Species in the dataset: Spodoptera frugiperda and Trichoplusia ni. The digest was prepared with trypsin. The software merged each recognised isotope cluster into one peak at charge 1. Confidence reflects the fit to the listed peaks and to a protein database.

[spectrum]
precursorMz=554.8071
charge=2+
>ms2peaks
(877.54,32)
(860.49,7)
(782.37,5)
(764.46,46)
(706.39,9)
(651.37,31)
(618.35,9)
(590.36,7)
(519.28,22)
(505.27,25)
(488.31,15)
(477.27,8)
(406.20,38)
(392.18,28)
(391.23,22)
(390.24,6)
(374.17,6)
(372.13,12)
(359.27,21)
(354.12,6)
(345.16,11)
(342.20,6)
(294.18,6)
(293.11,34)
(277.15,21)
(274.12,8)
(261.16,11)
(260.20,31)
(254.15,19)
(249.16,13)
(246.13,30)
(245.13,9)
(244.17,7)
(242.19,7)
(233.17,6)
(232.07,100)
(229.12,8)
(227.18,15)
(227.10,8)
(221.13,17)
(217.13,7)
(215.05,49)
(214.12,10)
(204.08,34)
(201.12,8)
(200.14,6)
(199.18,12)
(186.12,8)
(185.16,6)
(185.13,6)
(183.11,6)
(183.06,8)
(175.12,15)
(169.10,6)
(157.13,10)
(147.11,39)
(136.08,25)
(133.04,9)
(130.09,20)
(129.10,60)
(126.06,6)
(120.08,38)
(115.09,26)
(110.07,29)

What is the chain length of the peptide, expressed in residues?
It contains 9 residues.

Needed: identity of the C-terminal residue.
Lysine, symbol K.

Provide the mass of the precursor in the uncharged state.
Evaluating 2 × (m/z − 1.00728) gives 1107.600 Da.

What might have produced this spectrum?
AC(+57.02)ILYEVLK (almost certain)

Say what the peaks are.
y1	147.11
y2	260.20
y3	359.27
y4	488.31
y5	651.37
y6	764.46
y7	877.54
b2	232.07
b3	345.16
y1-H2O	129.10
y1-NH3	130.09
y2-H2O	242.19
a2	204.08
int(EVL)	342.20
int(YEV-H2O)	374.17
int(ILY)	390.24
int(YEV)	392.18
int(LYE)	406.20
int(LYEV)	505.27
int(ILYE)	519.28
Imm-C(cam)	133.04
Imm-Y	136.08

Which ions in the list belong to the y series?
y1, y2, y3, y4, y5, y6 and y7.

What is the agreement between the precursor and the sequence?
A theoretical m/z of 554.8072 puts the error at -0.2 ppm.

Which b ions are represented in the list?
b2 and b3.

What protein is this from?
Acyl-coenzyme A oxidase (LOC118270690, A0A9R0DYH1, Spodoptera frugiperda), residues 75 to 83 (shared; other genes: 1).